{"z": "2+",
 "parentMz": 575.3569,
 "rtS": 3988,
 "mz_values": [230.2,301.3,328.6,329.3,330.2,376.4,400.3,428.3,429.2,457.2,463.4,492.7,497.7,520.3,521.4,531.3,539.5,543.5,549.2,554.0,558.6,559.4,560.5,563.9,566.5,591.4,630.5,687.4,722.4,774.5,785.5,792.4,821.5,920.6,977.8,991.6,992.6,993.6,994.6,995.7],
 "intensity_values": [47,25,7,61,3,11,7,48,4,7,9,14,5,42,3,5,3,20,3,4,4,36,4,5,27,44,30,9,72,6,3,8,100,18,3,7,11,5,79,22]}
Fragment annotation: 376.4 -> y1, 463.4 -> y2, 520.3 -> y3, 591.4 -> y4, 722.4 -> y5, 821.5 -> y6, 329.3 -> b1, 428.3 -> b2, 559.4 -> b3, 630.5 -> b4, 687.4 -> b5, 774.5 -> b6, 301.3 -> a1, 400.3 -> a2, 531.3 -> a3, 566.5 -> prec-H2O++, 429.2 -> b2 iso1, 521.4 -> y3 iso1, 560.5 -> b3 iso1
Best match: (+229.16)-VVMAGSK(+229.16), 0.99
PTMs: a TMT 6/10/11-plex tag on the N-terminus and a TMT 6/10/11-plex tag on K7 | Calculated monoisotopic mass: 1148.6993 Da | Precursor error: -0.1 ppm | Matched intensity: 66% | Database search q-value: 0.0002 | Species: Paratrimastix pyriformis | Order not shown by the fragments: none

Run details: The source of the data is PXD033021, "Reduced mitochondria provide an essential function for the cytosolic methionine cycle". The sample was sourced from Paratrimastix pyriformis. Experimental condition: material: cells; tmt channels: differential centrifugation subcellular fractions (LOPIT). Digest: trypsin. Peptides were fragmented with CID and the spectra were recorded on Orbitrap Fusion. Fragment masses are of low resolution, good to about 0.5 m/z.